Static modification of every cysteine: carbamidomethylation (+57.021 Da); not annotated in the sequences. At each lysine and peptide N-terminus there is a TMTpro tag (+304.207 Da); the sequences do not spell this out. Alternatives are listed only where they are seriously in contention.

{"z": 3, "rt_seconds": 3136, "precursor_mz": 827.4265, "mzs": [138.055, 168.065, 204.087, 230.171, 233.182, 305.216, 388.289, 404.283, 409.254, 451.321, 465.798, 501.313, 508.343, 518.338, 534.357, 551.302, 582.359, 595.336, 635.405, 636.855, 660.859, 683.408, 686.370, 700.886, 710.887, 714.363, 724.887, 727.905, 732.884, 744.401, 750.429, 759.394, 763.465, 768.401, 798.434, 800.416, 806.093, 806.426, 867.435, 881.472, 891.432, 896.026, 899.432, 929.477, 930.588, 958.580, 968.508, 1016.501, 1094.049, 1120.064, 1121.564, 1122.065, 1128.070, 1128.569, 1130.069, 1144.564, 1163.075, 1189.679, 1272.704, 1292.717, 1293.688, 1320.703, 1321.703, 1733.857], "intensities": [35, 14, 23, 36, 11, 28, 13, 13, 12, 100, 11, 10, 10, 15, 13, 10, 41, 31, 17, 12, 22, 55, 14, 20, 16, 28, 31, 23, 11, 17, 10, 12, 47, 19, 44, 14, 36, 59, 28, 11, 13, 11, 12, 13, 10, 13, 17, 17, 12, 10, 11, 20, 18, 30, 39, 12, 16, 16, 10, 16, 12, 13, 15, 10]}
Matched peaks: 451.321 y1; 582.359 y2; 683.408 y3; 798.434 y4; 929.477 y5; 1016.501 y6; 1144.564 y7; 518.338 b2; 958.580 b6; 595.336 b9²⁺; 732.884 b11²⁺; 899.432 b14²⁺; 501.313 b2-NH3; 1272.704 b10-CH4SO; 1733.857 b14-CH4SO; 930.588 a6; 806.093 p-CH4SO³⁺; 305.216 whole tag; 806.426 p-CH4SO³⁺+i
Match: GRPMVISSGM(ox)QSMDTMK
P(correct): 80%
Other contenders: GRPMVISSGMQSM(ox)DTMK (prob. 20%)
From protein: N-acetylneuraminate-9-phosphate synthase (NANS, Q9NR45)

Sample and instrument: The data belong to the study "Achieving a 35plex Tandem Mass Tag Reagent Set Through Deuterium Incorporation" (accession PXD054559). The biological material was derived from Homo sapiens. Recorded for this sample: material: cells. Protein cleavage by trypsin. The experiment used HCD for fragmentation.